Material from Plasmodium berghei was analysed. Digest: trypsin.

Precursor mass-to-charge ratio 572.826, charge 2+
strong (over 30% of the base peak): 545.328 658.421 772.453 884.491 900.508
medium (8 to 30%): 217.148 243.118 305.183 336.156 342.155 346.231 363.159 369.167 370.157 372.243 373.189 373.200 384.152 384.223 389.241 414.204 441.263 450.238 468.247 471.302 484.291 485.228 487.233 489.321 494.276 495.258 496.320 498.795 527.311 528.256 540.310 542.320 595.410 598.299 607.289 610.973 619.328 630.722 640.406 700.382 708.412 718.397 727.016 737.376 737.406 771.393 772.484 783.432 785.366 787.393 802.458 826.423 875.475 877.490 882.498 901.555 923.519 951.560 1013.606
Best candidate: MLQNIGVELK
Assignment confidence: 99%
Modified residues: none | Molecular formula: C50H89N13O15S | Calculated mass: 1143.6322 Da | Bonds covered: 6 of 9 | Protein: Elongation factor 2, putative (eEF2, A0A0Y9ZA79) | Position in protein: 289-298 | Precursor neutral mass: 1143.637 Da | Order not shown by the fragments: G6-V7, E8-K10
Fragment ions: y5 (545.328), y8 (900.508), y7 (772.453), y6 (658.421), b3 (373.189), internal-NIGV (384.223), y9-NH3(2+) (498.795), y9 (1013.606), y5-H2O (527.311), y8-H2O (882.498), y3 (389.241), y6-H2O (640.406), b4 (487.233)